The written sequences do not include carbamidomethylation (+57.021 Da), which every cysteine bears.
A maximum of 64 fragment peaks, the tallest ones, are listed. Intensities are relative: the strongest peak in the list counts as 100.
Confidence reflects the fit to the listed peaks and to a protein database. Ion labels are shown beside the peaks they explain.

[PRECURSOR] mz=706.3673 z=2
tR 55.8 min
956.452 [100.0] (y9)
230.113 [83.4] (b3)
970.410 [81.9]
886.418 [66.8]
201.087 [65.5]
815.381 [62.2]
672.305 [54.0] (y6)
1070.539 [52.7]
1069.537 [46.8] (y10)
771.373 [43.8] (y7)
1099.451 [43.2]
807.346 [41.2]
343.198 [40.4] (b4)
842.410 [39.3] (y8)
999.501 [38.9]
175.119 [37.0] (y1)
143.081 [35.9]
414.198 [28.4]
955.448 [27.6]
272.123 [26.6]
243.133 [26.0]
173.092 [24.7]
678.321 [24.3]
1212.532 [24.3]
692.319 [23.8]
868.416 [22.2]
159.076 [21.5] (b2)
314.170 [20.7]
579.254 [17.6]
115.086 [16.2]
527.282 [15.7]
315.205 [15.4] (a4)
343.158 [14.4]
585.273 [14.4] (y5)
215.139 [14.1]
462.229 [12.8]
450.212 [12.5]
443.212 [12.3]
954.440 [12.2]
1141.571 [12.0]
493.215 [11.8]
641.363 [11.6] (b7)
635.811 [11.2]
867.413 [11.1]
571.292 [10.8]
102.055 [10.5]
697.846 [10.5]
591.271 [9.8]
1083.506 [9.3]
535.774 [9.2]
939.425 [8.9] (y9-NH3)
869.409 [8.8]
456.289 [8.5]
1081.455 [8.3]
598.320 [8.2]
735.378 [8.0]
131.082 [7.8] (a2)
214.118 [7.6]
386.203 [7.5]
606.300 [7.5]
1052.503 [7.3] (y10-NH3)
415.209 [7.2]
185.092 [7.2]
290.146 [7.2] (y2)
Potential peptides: {"SAALLNAVSGTHDR": "99%"}
PTMs: none
Formula: C58H98N20O21
Theoretical neutral mass: 1410.7215 Da
Mass error: -1.1 ppm
Intensity explained: 34%
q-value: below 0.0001
Observed mass: 1410.720 Da
Probably mixed in: AAEAALAHVESGMR/2 at m/z 706.85, with b2 143.081, b3 272.123, b4 343.158, b5 414.198, y4 450.212, b6 527.282, y5 579.254, b7 598.320, y6 678.321, b8 735.378, y7 815.381, y8 886.418, y9 999.501, y10 1070.539, y11 1141.571

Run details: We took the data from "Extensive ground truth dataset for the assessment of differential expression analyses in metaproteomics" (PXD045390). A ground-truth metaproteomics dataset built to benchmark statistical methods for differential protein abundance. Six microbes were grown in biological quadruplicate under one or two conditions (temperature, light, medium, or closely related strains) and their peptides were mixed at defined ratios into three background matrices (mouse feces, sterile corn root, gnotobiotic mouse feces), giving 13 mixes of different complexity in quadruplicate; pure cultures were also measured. Digestion protease: trypsin. Instrument: Orbitrap Exploris 480 (fragmentation by HCD).